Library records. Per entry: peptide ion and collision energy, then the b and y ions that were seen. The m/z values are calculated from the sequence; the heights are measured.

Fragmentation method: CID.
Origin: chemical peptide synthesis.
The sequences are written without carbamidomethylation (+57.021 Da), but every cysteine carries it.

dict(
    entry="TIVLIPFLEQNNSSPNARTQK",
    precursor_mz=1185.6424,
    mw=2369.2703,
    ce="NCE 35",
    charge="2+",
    masses=[427.292,532.320,540.376,603.357,784.497,793.898,814.453,901.485,915.958,972.500,988.517,1026.623,1029.042,1078.577,1102.560,1112.590,1135.119,1154.682,1216.603,1268.725,1344.661,1382.768,1469.800,1473.704,1556.832,1586.788,1733.857,1830.909,1943.993,1995.066],
    heights=[8,2,4,1,2,1,15,7,65,13,5,2,14,15,5,3,2,9,6,1,10,2,1,10,2,4,2,100,4,1],
    assignment=["b(4)","y(4)","b(5)","y(5)","b(7)","y(14)^2","y(7)","y(8)","y(16)^2","y(17)^2","y(9)","b(9)","y(18)^2","y(19)^2","y(10)","b(20)^2","y(20)^2","b(10)","y(11)","b(11)","y(12)","b(12)","b(13)","y(13)","b(14)","y(14)","y(15)","y(16)","y(17)","b(18)"]
)

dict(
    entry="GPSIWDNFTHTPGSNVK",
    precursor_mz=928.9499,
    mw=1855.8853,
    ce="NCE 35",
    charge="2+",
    masses=[360.224,447.256,504.278,541.277,601.330,628.788,656.304,658.815,702.378,751.855,770.347,806.363,808.397,839.437,851.913,855.897,900.439,917.415,940.485,1018.463,1087.553,1155.522,1201.596,1256.569,1316.623,1353.622,1410.644,1497.676,1502.702,1611.719,1615.786,1702.818,1710.787],
    heights=[2,3,3,4,88,1,11,3,38,18,2,4,14,23,18,13,11,1,16,3,13,34,43,100,27,1,3,3,26,6,2,2,5],
    assignment=["y(3)","y(4)","y(5)","b(5)","y(6)","b(11)^2","b(6)","y(12)^2","y(7)","y(13)^2","b(7)","b(15)^2","y(14)^2","y(8)","y(15)^2","b(16)^2","y(16)^2","b(8)","y(9)","b(9)","y(10)","b(10)","y(11)","b(11)","y(12)","b(12)","b(13)","b(14)","y(13)","b(15)","y(14)","y(15)","b(16)"]
)

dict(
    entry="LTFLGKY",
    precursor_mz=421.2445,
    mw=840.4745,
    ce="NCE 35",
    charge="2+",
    masses=[182.081,215.139,314.179,330.708,362.207,364.703,367.198,475.292,480.282,532.313,627.350,660.408,728.398],
    heights=[9,38,9,2,6,2,31,13,17,2,100,12,8],
    assignment=["y(1)","b(2)","y(5)^2","b(6)^2","b(3)","y(6)^2","y(3)","b(4)","y(4)","b(5)","y(5)","b(6)","y(6)"]
)

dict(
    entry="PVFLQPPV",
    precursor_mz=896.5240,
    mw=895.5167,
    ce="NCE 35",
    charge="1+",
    masses=[312.192,344.197,440.250,457.281,585.340,682.392,700.403,779.445],
    heights=[14,11,2,10,100,12,1,3],
    assignment=["y(3)","b(3)","y(4)","b(4)","b(5)","b(6)","y(6)","b(7)"]
)

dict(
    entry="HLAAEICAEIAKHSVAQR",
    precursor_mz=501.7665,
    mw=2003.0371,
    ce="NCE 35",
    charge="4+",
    masses=[175.119,187.611,251.150,261.637,303.178,318.179,322.187,337.202,349.191,374.215,380.216,393.224,398.195,403.895,413.238,433.713,448.757,457.238,473.283,482.250,494.933,505.299,511.261,522.267,537.947,544.284,554.776,560.315,561.626,569.820,585.305,590.295,605.339,623.000,635.351,685.354,697.374,741.896,795.382,806.417,825.469,841.936,866.419,995.461],
    heights=[2,2,12,1,2,9,2,3,7,23,3,6,13,5,7,3,17,31,11,7,16,2,3,50,5,4,2,28,15,49,22,1,100,10,41,68,12,4,7,3,1,3,4,4],
    assignment=["y(1)","y(3)^2","b(2)","b(5)^2","y(2)","b(6)^2","b(3)","y(9)^3","y(6)^2","y(3)","y(10)^3","b(4)","b(7)^2","y(11)^3","y(7)^2","b(8)^2","y(8)^2","y(12)^3","y(4)","b(13)^3","y(13)^3","y(9)^2","b(14)^3","b(5)","y(14)^3","b(15)^3","b(10)^2","y(5)","y(15)^3","y(10)^2","y(16)^3","b(11)^2","y(11)^2","y(17)^3","b(6)","y(12)^2","y(6)","y(13)^2","b(7)","y(14)^2","y(7)","y(15)^2","b(8)","b(9)"]
)

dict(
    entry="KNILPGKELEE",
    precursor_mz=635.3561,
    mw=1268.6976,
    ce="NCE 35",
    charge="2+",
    masses=[243.145,277.103,356.229,469.313,497.308,519.230,561.830,566.366,571.309,647.325,704.346,751.482,801.399,880.525,914.483,993.609,1027.567,1122.652,1141.610],
    heights=[6,1,11,48,2,1,15,2,2,1,4,5,100,4,20,11,7,2,19],
    assignment=["b(2)","y(2)","b(3)","b(4)","b(9)^2","y(4)","b(10)^2","b(5)","y(10)^2","y(5)","y(6)","b(7)","y(7)","b(8)","y(8)","b(9)","y(9)","b(10)","y(10)"]
)

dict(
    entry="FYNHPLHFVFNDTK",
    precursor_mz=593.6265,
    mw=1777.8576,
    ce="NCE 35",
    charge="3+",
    masses=[248.160,311.139,425.182,455.222,477.230,504.251,528.756,562.241,578.290,609.319,624.299,651.825,677.849,708.846,723.367,734.870,766.359,772.378,816.883,870.436,909.437,1056.505,1155.573,1217.631],
    heights=[15,2,1,7,3,3,8,5,10,6,10,4,7,1,10,29,100,3,9,9,5,1,2,2],
    assignment=["y(2)","b(2)","b(3)","b(7)^2","y(4)","y(8)^2","b(8)^2","b(4)","b(9)^2","y(10)^2","y(5)","b(10)^2","y(11)^2","b(11)^2","y(6)","y(12)^2","b(12)^2","b(6)","b(13)^2","y(7)","b(7)","b(8)","b(9)","y(10)"]
)

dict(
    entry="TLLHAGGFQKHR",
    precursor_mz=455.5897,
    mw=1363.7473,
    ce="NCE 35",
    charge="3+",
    masses=[156.593,175.119,215.139,312.178,328.223,386.714,399.219,415.225,440.273,465.282,519.273,536.319,568.331,575.815,595.825,632.357,797.430,829.443,900.480,925.489],
    heights=[2,5,13,9,2,2,4,9,6,2,36,2,3,100,2,4,1,3,3,1],
    assignment=["y(2)^2","y(1)","b(2)","y(2)","b(3)","y(6)^2","b(8)^2","y(7)^2","y(3)","b(4)","y(9)^2","b(5)","y(4)","y(10)^2","b(11)^2","y(11)^2","b(8)","y(7)","y(8)","b(9)"]
)

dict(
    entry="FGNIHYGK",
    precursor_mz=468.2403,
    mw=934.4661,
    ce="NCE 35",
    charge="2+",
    masses=[147.113,204.134,205.097,285.145,309.174,319.140,366.195,367.198,394.706,395.188,432.224,504.257,569.283,617.341,731.383,732.346,788.405,789.368],
    heights=[3,23,20,2,1,38,40,100,57,2,16,89,63,36,46,54,38,39],
    assignment=["y(1)","y(2)","b(2)","b(5)^2","y(5)^2","b(3)","y(6)^2","y(3)","y(7)^2","b(7)^2","b(4)","y(4)","b(5)","y(5)","y(6)","b(6)","y(7)","b(7)"]
)

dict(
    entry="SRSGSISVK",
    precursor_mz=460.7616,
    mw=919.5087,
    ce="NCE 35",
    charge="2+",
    masses=[147.113,244.140,246.181,294.659,331.172,333.213,338.175,387.709,388.194,417.246,446.297,475.226,533.329,588.310,590.351,675.342,677.383,774.410],
    heights=[27,7,17,1,3,18,6,7,2,3,10,6,2,27,6,63,21,100],
    assignment=["y(1)","b(2)","y(2)","b(6)^2","b(3)","y(3)","b(7)^2","b(8)^2","b(4)","y(8)^2","y(4)","b(5)","y(5)","b(6)","y(6)","b(7)","y(7)","b(8)"]
)

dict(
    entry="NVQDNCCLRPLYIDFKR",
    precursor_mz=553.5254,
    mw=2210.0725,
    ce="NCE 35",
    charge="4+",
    masses=[214.119,585.633,623.975,660.893,666.661,699.684],
    heights=[3,3,16,26,100,1],
    assignment=["b(2)","y(13)^3","y(14)^3","y(10)^2","y(15)^3","y(16)^3"]
)

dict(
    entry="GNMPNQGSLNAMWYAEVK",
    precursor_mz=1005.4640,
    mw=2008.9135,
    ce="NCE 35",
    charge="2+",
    masses=[375.224,446.261,514.208,609.324,642.266,786.320,795.404,854.412,899.404,919.932,926.444,997.481,1084.484,1111.524,1215.525,1224.608,1311.640,1368.662,1401.604,1496.720,1564.667,1610.763,1635.704,1707.816,1764.747],
    heights=[2,6,1,11,4,3,18,100,3,28,7,19,3,16,5,8,15,13,4,3,3,3,1,3,8],
    assignment=["y(3)","y(4)","b(5)","y(5)","b(6)","b(8)","y(6)","y(15)^2","b(9)","y(16)^2","y(7)","y(8)","b(11)","y(9)","b(12)","y(10)","y(11)","y(12)","b(13)","y(13)","b(14)","y(14)","b(15)","y(15)","b(16)"]
)